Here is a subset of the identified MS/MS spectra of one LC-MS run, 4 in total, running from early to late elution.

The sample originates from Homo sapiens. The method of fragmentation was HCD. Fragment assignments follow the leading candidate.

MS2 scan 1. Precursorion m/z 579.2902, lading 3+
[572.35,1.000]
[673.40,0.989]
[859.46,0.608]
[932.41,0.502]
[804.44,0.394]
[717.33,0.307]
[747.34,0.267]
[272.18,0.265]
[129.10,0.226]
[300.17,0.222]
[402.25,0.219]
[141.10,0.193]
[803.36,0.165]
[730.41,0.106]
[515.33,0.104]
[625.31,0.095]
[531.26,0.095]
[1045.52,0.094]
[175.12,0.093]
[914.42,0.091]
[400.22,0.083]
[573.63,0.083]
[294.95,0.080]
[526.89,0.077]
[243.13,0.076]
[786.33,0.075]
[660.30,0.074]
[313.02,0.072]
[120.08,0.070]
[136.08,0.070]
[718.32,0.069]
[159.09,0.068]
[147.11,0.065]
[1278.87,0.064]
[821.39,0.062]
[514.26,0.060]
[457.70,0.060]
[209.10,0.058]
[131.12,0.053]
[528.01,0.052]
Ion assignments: {"y1 +R": 175.12, "y3 +NL": 402.25, "y4 +I": 515.33, "y5 +G": 572.35, "y6 +T": 673.40, "y7 +M": 804.44, "b4": 400.22, "b5 +M": 531.26, "b6 +E": 660.30, "b7 +G": 717.33, "b9 +SQ": 932.41, "b9-H2O": 914.42, "b9-H2O 2+": 457.70}
Top candidate: KGVDMEGSQMTGINLR (confidence 99%)
Calculated mass: 1734.8393 Da
Precursor error: +5.5 ppm
Neutral mass: 1734.849 Da

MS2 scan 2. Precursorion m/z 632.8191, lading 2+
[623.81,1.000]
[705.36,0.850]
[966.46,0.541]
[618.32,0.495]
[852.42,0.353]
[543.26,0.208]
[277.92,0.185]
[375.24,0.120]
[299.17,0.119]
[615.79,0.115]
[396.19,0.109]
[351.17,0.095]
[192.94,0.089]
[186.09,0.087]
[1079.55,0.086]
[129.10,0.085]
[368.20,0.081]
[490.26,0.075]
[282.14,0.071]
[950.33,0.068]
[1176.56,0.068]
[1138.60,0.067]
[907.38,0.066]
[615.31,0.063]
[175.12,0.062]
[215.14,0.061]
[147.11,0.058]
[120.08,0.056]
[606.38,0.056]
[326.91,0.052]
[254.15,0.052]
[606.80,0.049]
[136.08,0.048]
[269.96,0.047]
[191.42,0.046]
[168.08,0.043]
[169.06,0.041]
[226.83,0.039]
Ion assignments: {"y1 +R": 175.12, "y3 +LS": 375.24, "y4 +D": 490.26, "y6 +GA": 618.32, "y7 +S": 705.36, "y8 +F": 852.42, "y9 +N": 966.46, "y10 +L": 1079.55, "b2 +QG": 186.09, "b3 +L": 299.17, "b2-H2O": 168.08, "b2-NH3": 169.06, "b3-NH3": 282.14, "b4-NH3": 396.19, "b5-NH3": 543.26, "precursor-H2O 2+": 623.81, "immonium F": 120.08}
Top candidate: QGLNFSGADLSR (confidence 99%)
Calculated mass: 1263.6208 Da
Precursor error: +2.3 ppm
Neutral mass: 1263.624 Da

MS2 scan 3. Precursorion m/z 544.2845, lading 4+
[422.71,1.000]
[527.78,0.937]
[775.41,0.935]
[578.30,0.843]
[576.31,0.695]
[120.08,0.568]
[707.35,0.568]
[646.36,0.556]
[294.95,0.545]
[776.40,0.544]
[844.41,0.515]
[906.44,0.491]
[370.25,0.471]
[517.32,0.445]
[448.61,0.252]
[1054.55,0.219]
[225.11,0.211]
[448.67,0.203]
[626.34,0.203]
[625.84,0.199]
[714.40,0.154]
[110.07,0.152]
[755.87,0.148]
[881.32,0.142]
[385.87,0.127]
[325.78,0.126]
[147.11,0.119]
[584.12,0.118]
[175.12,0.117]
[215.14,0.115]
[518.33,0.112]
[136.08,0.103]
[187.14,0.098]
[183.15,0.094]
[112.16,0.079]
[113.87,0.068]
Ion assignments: {"y1 +R": 175.12, "y5": 576.31, "y6 +M": 707.35, "y7 +H": 844.41, "y7 2+": 422.71, "y9 +PL": 1054.55, "y9 2+": 527.78, "y10 2+ +T": 578.30, "y10 3+": 385.87, "b4": 370.25, "b5 +F": 517.32, "b6 +E": 646.36, "b7 +E": 775.41, "b8 +M": 906.44, "y11-H2O 2+": 625.84, "internal-LT-CO": 187.14, "internal-LT": 215.14, "immonium H": 110.07, "immonium F": 120.08, "y11-H2O 2+ 13C": 626.34}
Top candidate: KGAIFEEMLTPLHMSQSVR (confidence 99%)
Calculated mass: 2173.1024 Da
Precursor error: +3.0 ppm
Neutral mass: 2173.109 Da

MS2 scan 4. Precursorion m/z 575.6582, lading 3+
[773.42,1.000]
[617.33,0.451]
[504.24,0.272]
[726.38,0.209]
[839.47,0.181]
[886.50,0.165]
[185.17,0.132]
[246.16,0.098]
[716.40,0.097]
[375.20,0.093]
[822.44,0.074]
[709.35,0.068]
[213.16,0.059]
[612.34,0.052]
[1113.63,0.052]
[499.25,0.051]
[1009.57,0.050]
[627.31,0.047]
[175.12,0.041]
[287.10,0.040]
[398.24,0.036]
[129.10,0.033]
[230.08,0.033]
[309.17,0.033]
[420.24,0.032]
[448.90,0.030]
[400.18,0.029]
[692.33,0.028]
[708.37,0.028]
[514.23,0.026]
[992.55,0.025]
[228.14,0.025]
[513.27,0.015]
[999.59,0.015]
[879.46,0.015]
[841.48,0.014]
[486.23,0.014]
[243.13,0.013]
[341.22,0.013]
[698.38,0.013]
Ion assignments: {"y1 +R": 175.12, "y2 +A": 246.16, "y3 +E": 375.20, "y4 +E": 504.24, "y5 +L": 617.33, "y5 2+": 309.17, "y6 +V": 716.40, "y7 +G": 773.42, "y8 +L": 886.50, "y9 +L": 999.59, "y10 +N": 1113.63, "b2 +IV": 213.16, "b5 +NDG": 499.25, "b6 +I": 612.34, "b7 +N": 726.38, "b8 +L": 839.47, "b10 +LG": 1009.57, "y4-H2O": 486.23, "y6-H2O": 698.38, "b7-H2O": 708.37, "b7-NH3": 709.35, "b8-NH3": 822.44, "b10-NH3": 992.55, "a2": 185.17, "internal-IN": 228.14, "internal-ND": 230.08, "internal-LE": 243.13, "internal-NDG": 287.10, "internal-INL": 341.22, "internal-GINL": 398.24, "internal-NDGI": 400.18}
Top candidate: IVNDGINLLGVLEEAR (confidence 99%)
Calculated mass: 1723.9468 Da
Precursor error: +3.4 ppm
Neutral mass: 1723.953 Da